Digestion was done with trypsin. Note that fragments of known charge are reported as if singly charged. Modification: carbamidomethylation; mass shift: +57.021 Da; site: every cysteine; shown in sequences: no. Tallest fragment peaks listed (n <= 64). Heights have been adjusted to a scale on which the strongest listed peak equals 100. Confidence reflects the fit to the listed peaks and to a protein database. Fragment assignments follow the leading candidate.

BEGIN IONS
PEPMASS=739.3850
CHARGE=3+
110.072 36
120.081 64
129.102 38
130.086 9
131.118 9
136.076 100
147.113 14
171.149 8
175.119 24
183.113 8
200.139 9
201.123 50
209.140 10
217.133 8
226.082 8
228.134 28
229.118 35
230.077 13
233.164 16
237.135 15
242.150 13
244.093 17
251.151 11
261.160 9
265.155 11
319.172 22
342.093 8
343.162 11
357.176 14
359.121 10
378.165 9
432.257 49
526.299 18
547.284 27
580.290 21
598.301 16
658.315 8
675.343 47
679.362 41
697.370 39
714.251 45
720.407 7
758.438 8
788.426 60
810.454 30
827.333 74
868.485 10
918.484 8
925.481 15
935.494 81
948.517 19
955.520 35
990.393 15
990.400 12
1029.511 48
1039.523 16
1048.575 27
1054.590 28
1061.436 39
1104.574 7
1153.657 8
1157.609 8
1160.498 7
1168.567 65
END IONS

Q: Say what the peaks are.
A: y1 (175.119), y3 (319.172), y4 (432.257), y5 (547.284), y6 (675.343), y7 (788.426), y8 (935.494), y9 (1048.575), b2 (237.135), b5 (598.301), b6 (697.370), b7 (810.454), b8 (925.481), b9 (1039.523), b10 (1168.567), y6-17 (658.315), b5-18 (580.290), b6-18 (679.362), b10-64 (1104.574), a2 (209.140), internal TV-18 (183.113), internal TV (201.123), internal NE-18 (226.082), internal ID (229.118), internal DN (230.077), internal LF-28 (233.164), internal LQ (242.150), internal NE (244.093), internal LF (261.160), internal IDN (343.162), internal NEL (357.176), internal DNE (359.121), Imm-H (110.072), Imm-F (120.081)

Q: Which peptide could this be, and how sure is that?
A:
  HVM(+15.99)LTVIDNELFLQDLGSR - very high

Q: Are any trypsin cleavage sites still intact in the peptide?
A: Zero.